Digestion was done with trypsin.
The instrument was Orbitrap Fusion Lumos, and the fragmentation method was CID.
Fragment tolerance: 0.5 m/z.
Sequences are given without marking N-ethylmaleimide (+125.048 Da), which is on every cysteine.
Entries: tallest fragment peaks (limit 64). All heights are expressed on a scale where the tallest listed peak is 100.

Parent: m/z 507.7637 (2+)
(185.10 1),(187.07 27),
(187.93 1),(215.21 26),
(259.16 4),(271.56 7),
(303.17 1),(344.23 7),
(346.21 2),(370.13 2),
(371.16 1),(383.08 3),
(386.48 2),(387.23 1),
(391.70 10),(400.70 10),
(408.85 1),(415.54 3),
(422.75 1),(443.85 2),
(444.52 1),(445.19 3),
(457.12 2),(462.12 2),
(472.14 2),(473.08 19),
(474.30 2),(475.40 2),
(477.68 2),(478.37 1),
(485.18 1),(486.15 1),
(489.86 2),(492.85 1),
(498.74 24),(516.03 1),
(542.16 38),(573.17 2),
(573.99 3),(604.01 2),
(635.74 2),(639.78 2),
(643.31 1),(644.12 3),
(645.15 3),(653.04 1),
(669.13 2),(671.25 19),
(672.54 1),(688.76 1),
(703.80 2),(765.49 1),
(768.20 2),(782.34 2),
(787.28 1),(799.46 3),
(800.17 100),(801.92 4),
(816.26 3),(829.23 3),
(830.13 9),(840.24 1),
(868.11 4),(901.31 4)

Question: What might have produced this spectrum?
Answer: TIEEPVNGR, 0.99

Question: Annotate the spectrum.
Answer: 800.17 is y7, 542.16 is y5, 187.07 is a2, 215.21 is b2, 498.74 is parent-18^2, 473.08 is b4, 671.25 is y6, 400.70 is y7^2, 391.70 is y7-18^2, 344.23 is b3, 271.56 is y5^2, 346.21 is y3, 457.12 is y8^2, 782.34 is y7-18